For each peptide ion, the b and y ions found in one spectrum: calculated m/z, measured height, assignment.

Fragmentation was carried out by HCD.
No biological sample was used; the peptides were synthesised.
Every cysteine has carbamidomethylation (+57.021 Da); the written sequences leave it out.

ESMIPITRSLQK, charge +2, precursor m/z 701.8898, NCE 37
147.113	4	y1
217.082	17	b2
275.171	1	y2
348.122	16	b3
388.255	1	y3
461.206	1	b4
471.790	15	y8^2
475.287	2	y4
528.332	1	y9^2
631.389	1	y5
637.368	1	y11^2
732.436	7	y6
845.520	5	y7
942.573	100	y8
1015.524	1	b9
1055.657	5	y9
1128.608	1	b10
1186.698	1	y10
1256.667	1	b11
1273.730	1	y11

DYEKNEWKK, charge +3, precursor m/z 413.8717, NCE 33
147.113	100	y1
231.147	16	y3^2
275.208	54	y2
279.098	12	b2
416.737	35	y6^2
461.287	45	y3
481.259	44	y7^2
562.790	19	y8^2
590.330	29	y4
704.373	74	y5
832.468	15	y6

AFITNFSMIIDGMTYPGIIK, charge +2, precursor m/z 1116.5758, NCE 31
147.113	7	y1
219.113	29	b2
260.197	12	y2
332.197	7	b3
373.281	4	y3
430.302	7	y4
433.245	5	b4
527.355	100	y5
690.419	18	y6
694.356	5	b6
791.466	12	y7
979.528	27	y9
1094.555	22	y10
1207.639	28	y11
1320.723	18	y12
1451.764	11	y13
1538.796	15	y14
1685.864	6	y15